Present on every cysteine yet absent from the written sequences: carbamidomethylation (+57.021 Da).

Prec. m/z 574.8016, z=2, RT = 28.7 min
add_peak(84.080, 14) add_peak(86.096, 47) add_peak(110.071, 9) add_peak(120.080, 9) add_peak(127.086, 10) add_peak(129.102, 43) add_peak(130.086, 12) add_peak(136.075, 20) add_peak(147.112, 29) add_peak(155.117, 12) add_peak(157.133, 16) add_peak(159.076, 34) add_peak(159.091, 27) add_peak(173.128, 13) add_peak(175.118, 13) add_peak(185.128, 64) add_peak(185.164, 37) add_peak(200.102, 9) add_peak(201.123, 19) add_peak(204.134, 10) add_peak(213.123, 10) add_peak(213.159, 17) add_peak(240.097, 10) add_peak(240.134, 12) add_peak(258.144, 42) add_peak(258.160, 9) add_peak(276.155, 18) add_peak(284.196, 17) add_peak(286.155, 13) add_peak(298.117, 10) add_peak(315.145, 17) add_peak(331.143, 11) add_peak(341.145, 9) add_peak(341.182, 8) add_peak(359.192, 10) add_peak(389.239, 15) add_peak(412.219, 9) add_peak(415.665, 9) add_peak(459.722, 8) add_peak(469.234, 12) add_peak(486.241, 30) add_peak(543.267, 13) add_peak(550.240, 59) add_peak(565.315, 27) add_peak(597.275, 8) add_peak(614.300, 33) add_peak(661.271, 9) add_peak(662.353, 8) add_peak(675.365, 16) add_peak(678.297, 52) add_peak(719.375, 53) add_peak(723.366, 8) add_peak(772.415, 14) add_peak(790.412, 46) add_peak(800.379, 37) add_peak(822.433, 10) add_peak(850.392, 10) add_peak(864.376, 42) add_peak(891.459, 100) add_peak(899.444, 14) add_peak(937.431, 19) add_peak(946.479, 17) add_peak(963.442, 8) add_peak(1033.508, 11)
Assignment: TGVTAGCIIEK
Confidence in the match: confident
Modifications: only the fixed ones; Molecular formula: C48H85N13O17S; Precursor error: -1.8 ppm; Stretches of unproven order: T1-G2, C7-I8
Labelled peaks: y(1) = 147.112, y(2) = 276.155, y(3) = 389.239, y(5) = 662.353, y(6) = 719.375, y(7) = 790.412, y(8) = 891.459, b(2) = 159.076, b(3) = 258.144, b(4) = 359.192, y(1)-H2O = 129.102, y(1)-NH3 = 130.086, b(3)-H2O = 240.134, b(4)-H2O = 341.182, b(5)-H2O = 412.219, internal GCI = 331.143, immonium K-NH3 = 84.080, immonium L/I = 86.096
Likely also present: LAVWQGGNM[+15.9949]R, charge 2, m/z 574.29; its peaks: y(1) = 175.118, b(2) = 185.128, b(3) = 284.196, y(5) = 550.240, y(6) = 678.297, y(7) = 864.376, y(8) = 963.442

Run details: The sample was sourced from Prevotella intermedia ATCC 25611 = DSM 20706. Recorded for this sample: strain: ATCC 25611; medium: brain-heart infusion and tryptic soy broth with hemin, vitamin K and cysteine; time: 24 h growth. The protease here was trypsin. The data come from Orbitrap Fusion Lumos.